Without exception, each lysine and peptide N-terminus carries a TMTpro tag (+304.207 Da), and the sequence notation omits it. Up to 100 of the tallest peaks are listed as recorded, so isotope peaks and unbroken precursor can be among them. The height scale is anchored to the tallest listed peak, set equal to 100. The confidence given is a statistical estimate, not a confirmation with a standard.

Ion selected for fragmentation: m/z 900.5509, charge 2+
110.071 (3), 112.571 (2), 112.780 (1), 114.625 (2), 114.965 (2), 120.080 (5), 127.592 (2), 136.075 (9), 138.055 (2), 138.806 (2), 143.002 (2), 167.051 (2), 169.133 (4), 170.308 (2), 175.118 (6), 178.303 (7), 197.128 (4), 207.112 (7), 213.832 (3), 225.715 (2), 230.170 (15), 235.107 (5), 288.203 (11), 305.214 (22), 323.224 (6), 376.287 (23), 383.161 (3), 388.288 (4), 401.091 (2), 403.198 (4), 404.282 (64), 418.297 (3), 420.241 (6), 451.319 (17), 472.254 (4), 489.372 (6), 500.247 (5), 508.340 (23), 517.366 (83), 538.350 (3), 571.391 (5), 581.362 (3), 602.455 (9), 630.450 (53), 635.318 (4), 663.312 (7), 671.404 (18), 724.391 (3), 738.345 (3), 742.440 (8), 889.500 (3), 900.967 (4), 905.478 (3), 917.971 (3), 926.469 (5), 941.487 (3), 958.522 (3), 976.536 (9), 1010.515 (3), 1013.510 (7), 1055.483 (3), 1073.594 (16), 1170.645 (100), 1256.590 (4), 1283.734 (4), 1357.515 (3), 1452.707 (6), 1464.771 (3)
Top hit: VIIPPSFAYGK - 99%
Chemical formula: C75[13C]14H140N14[15N]4O20
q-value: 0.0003
Protein match: Peptidyl-prolyl cis-trans isomerase FKBP7 (Fkbp7, O54998)
Residues: 107-117
Measured neutral mass: 1799.087 Da
Order taken from the database: none
What each peak is: immonium F 120.080; immonium Y 136.075; internal SF-CO 207.112; internal SF 235.107; intact tag 305.214; a1 376.287; internal PSFA 403.198; b1 404.282; y1 451.319; a2 489.372; internal PPSFA 500.247; y2 508.340; b2 517.366; a3 602.455; b3 630.450; internal PPSFAY 663.312; y3 671.404; y4 742.440; y5 889.500; y6-H2O 958.522; y6 976.536; y7 1073.594; y8 1170.645; y9 1283.734

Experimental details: Sample source (organism): Mus musculus. Conditions of this sample: strain: C57BL/6J; genotype: wild type; mixed in run: ages 6, 15, 24 and 30 months. Proteins were digested with trypsin. The instrument was Orbitrap Fusion Lumos.